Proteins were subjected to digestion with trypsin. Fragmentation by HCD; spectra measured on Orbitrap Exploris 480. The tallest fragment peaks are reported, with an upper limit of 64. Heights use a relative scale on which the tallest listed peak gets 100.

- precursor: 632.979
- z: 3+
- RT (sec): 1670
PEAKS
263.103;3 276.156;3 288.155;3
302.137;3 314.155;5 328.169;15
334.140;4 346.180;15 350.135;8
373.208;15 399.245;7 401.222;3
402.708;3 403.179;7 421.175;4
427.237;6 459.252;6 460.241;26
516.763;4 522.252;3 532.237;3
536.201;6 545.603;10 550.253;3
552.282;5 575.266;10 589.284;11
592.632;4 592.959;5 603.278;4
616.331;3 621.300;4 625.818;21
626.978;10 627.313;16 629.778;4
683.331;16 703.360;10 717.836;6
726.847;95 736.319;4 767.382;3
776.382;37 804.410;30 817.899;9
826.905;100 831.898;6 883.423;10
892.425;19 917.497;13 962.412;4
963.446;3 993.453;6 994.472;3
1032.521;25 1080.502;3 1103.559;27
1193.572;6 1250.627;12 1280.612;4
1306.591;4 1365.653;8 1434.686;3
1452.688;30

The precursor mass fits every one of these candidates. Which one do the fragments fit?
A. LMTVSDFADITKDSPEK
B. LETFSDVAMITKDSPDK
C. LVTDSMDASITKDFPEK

Result: A, LMTVSDFADITKDSPEK.

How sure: 99%
Explained peaks:
263.103 → internal-DF
276.156 → y2
288.155 → internal-TVS
302.137 → internal-VSD
328.169 → b3-H2O
334.140 → internal-DFA
346.180 → b3
350.135 → internal-SDF
373.208 → y3
402.708 → y7 2+
403.179 → internal-TVSD
421.175 → internal-SDFA
427.237 → b4-H2O
459.252 → y8 2+
460.241 → y4
516.763 → y9 2+
552.282 → y10 2+
575.266 → y5
625.818 → y11 2+
626.978 → prec-H2O 3+
627.313 → prec-H2O 3+ isotope
683.331 → y12 2+
703.360 → y6
717.836 → y13-H2O 2+
726.847 → y13 2+
767.382 → y14-H2O 2+
776.382 → y14 2+
804.410 → y7
817.899 → y15-H2O 2+
826.905 → y15 2+
883.423 → y16-H2O 2+
892.425 → y16 2+
917.497 → y8
1032.521 → y9
1103.559 → y10
1250.627 → y11
1365.653 → y12
1434.686 → y13-H2O
1452.688 → y13